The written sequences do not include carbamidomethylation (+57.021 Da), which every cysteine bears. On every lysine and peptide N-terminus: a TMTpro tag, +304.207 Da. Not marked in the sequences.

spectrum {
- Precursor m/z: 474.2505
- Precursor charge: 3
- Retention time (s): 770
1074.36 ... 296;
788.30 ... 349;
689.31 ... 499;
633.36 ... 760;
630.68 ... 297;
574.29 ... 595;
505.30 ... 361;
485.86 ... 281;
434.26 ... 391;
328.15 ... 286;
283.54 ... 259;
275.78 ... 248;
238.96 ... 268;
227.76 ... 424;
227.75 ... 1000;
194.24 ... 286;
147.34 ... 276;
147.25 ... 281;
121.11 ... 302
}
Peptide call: EAQVDAEAQR
Est. probability: 99%
Molecular formula: C52[13C]7H98N16[15N]2O22
Calculated mass: 1419.7279 Da
Precursor mass error: +1.3 ppm
Intensity explained: 35%
Bonds covered: 5 of 9
From protein: 1-phosphatidylinositol 4,5-bisphosphate phosphodiesterase beta-3 (PLCB3, Q01970)
Residues the ladder does not order: A6-R10
Identified fragments:
574.29  y5
689.31  y6
434.26  b1
505.30  b2
633.36  b3

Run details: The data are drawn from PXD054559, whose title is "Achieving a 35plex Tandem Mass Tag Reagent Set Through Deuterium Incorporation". Species sampled: Homo sapiens. Enzymatic digestion was performed using trypsin. Precursors were fragmented using HCD.